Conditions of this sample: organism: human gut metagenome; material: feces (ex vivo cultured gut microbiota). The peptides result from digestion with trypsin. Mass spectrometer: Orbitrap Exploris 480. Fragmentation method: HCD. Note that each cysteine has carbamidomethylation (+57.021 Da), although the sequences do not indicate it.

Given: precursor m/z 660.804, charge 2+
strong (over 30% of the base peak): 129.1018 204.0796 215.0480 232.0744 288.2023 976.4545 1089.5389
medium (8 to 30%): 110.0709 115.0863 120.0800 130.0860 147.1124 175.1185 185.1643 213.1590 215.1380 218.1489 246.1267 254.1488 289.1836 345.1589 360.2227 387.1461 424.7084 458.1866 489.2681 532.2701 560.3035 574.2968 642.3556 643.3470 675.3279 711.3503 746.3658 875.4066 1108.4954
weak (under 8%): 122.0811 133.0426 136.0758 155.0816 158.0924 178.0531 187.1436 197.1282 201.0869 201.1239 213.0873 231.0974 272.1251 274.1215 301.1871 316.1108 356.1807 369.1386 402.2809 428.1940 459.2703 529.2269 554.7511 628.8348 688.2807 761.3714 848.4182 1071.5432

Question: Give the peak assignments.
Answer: y1 +K at 147.11; y2 +A at 218.15; y3 +A at 289.18; y4 +A at 360.22; y5 +E at 489.27; y6 +A at 560.30; y7 +D at 675.33; y8 +A at 746.37; y9 +E at 875.41; y10 +T at 976.45; y11 +L at 1089.54; b2 +AC at 232.07; b3 +L at 345.16; y1-H2O at 129.10; y1-NH3 at 130.09; y2-NH3 at 201.12; b4-H2O at 428.19; a2 at 204.08; internal-LT-CO at 187.14; internal-LT-H2O at 197.13; internal-EA at 201.09; internal-TE-H2O at 213.09; internal-LT at 215.14; internal-TE at 231.10; internal-CL-CO at 246.13; internal-AEA at 272.13; internal-CL at 274.12; internal-EAD at 316.11; imm. C(cam) at 133.04

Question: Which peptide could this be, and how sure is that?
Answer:
- ACLTEADAEAAAK 90%